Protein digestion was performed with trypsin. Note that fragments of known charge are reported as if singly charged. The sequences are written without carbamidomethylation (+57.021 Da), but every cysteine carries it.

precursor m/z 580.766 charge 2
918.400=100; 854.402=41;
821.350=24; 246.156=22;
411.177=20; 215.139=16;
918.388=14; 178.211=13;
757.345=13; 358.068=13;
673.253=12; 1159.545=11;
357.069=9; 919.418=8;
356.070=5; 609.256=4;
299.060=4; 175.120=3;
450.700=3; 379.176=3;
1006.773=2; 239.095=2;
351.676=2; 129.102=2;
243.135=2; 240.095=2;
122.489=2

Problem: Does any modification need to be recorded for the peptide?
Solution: Yes. Modification(s): oxidation on M7.

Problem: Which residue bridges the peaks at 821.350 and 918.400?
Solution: The residue matching the gap of 97.050 is proline (P), residue mass 97.053.

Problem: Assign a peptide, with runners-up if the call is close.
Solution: LEPPDTM(ox)DAR, probability 99%

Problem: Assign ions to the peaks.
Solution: 175.12 (y1), 215.14 (a2), 243.14 (b2), 246.16 (y2), 379.18 (y7-CH4SO²⁺), 411.18 (y7²⁺), 450.70 (y8-H2O²⁺), 609.26 (y5), 673.25 (int(PPDTM(ox)D)), 757.35 (y7-CH4SO), 821.35 (y7), 854.40 (y8-CH4SO), 918.40 (y8)

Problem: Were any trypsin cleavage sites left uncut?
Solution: No, none.

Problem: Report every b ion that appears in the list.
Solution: b2.

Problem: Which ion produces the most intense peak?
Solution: The identity of the m/z 918.400 peak is y8: the last 8 residues (PPDTMDAR), charge 1+.

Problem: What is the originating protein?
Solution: Mothers against decapentaplegic homolog (LOC118278179, A0A2H1W0N3, Spodoptera frugiperda), residues 320 to 329; number of other genes with the same peptide: 1.